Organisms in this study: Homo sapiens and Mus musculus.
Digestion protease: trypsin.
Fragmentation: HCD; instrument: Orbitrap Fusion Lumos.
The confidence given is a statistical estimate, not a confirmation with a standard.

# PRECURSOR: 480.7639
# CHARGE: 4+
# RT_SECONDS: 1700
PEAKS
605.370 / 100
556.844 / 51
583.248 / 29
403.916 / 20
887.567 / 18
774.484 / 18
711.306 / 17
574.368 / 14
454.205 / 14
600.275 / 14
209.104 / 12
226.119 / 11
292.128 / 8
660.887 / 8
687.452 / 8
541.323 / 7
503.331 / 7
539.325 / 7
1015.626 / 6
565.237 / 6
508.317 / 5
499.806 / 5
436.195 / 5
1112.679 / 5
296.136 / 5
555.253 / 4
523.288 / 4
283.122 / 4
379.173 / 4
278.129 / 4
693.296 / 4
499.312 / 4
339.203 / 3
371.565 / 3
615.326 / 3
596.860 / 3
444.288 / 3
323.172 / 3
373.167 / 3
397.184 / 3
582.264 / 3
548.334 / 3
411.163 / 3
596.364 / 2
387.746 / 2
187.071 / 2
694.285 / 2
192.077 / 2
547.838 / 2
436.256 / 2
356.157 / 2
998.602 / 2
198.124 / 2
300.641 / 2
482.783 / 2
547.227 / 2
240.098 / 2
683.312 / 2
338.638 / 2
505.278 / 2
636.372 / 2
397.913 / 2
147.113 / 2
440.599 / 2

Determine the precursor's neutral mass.
(m/z − 1.00728) × 4 = 1919.026 Da.

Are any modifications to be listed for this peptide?
No, none to report.

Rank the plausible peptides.
AHSTGEQPPQLSLATRVK (99%)

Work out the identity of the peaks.
m/z 147.11: y1 +K
m/z 503.33: y4 +TRV
m/z 574.37: y5 +A
m/z 687.45: y6 +L
m/z 774.48: y7 +S
m/z 387.75: y7²⁺
m/z 887.57: y8 +L
m/z 444.29: y8²⁺
m/z 1015.63: y9 +Q
m/z 508.32: y9²⁺
m/z 1112.68: y10 +P
m/z 556.84: y10²⁺
m/z 371.57: y10³⁺
m/z 605.37: y11²⁺ +P
m/z 403.92: y11³⁺
m/z 209.10: b2 +AH
m/z 296.14: b3 +S
m/z 397.18: b4 +T
m/z 454.21: b5 +G
m/z 583.25: b6 +E
m/z 292.13: b6²⁺
m/z 711.31: b7 +Q
m/z 356.16: b7²⁺
m/z 998.60: y9-NH3
m/z 499.31: y9-H2O²⁺
m/z 499.81: y9-NH3²⁺
m/z 547.84: y10-H2O²⁺
m/z 548.33: y10-NH3²⁺
m/z 596.36: y11-H2O²⁺
m/z 596.86: y11-NH3²⁺
m/z 660.89: y12-NH3²⁺
m/z 278.13: b3-H2O
m/z 379.17: b4-H2O
m/z 436.20: b5-H2O
m/z 565.24: b6-H2O
m/z 283.12: b6-H2O²⁺
m/z 693.30: b7-H2O
m/z 694.29: b7-NH3
m/z 555.25: a6
m/z 683.31: a7
m/z 187.07: internal GE
m/z 198.12: internal QP-CO
m/z 226.12: internal QP
m/z 323.17: internal QPP
m/z 339.20: internal PQL
m/z 436.26: internal PPQL
m/z 523.29: internal PPQLS
m/z 636.37: internal PPQLSL

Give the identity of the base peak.
Peak m/z 605.370 -> y11²⁺: the last 11 residues (PPQLSLATRVK), charge 2+.

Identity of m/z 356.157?
The annotation at m/z 356.157 is b7²⁺, which stands for the first 7 residues (AHSTGEQ), charge 2+.

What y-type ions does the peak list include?
y1, y4, y5, y6, y7, y8, y9, y10 and y11.

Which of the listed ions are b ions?
b2, b3, b4, b5, b6 and b7.